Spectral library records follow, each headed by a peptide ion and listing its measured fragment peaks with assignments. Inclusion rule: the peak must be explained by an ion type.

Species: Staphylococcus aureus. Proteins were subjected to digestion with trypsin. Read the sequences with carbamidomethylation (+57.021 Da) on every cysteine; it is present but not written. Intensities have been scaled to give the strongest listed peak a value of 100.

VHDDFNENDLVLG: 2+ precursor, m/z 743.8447
110.071	6	Imm-H
120.081	9	Imm-F
185.165	17	int LV-CO
189.123	52	y2
201.124	9	int DL-CO
213.159	13	int LV
229.118	7	int DL
230.077	9	int ND
244.092	5	int NE
343.161	6	int NDL
352.158	6	b3
429.175	5	b7 2+
467.189	6	b4
535.195	19	b9-NH3 2+
543.709	30	b9 2+
614.258	9	b5
728.298	14	b6
857.349	17	b7
1069.383	10	b9-NH3
1086.411	100	b9
1171.498	12	a10
1181.477	7	b10-H2O
1182.464	12	b10-NH3
1199.496	64	b10
1281.536	6	b11-NH3
1298.564	39	b11
How sure: 99%

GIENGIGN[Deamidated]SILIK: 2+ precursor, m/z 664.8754
102.055	14	Imm-E
129.102	9	y1-H2O
130.086	10	y1-NH3
143.118	100	a2
147.113	20	y1
171.113	42	b2
201.124	3	int SI
260.196	14	y2
300.155	3	b3
373.279	9	y3
397.172	4	b4-NH3
454.193	4	b5-NH3
573.405	7	y5
688.431	6	y6
745.454	24	y7
915.562	3	y9
How sure: 95%

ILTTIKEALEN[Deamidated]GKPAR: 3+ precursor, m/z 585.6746
175.119	29	y1
199.181	100	a2
227.176	67	b2
322.184	34	y6 2+
343.208	49	y3
391.237	35	b7-H2O 2+
528.322	37	y5
607.332	44	y11 2+
643.357	75	y6
756.409	22	y14-NH3 2+
764.920	77	y14 2+
772.395	50	y7
821.457	21	y15 2+
956.512	28	y9
1085.569	36	y10
How sure: 99%

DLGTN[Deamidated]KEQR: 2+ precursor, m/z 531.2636
84.082	17	Imm-K-NH3
86.097	42	Imm-L/I
175.119	13	y1
201.123	100	a2
229.118	18	b2
254.151	15	int LGT-H2O
272.161	12	int LGT
286.140	13	b3
303.177	25	y2
388.699	9	y6 2+
408.205	13	y7-H2O 2+
417.212	37	y7 2+
464.753	10	y8-H2O 2+
473.755	11	y8 2+
522.264	26	prec-H2O 2+
560.315	17	y4
675.345	36	y5
776.399	9	y6
833.409	34	y7
How sure: 99%

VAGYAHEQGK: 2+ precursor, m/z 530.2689
84.082	13	Imm-K-NH3
110.072	82	Imm-H
129.103	19	y1-H2O
136.076	31	Imm-Y
143.118	100	a2
147.113	15	y1
171.113	79	b2
204.135	15	y2
228.135	33	b3
267.112	6	int HE
292.129	13	int AGY
299.651	9	y5 2+
332.195	17	y3
335.170	17	y6 2+
416.702	18	y7 2+
429.186	8	int GYAH
443.225	13	y4-H2O
445.213	69	y8 2+
461.234	26	y4
480.731	96	y9 2+
598.294	39	y5
669.337	36	y6
872.395	7	y8-NH3
889.417	63	y8
960.456	33	y9
How sure: 90%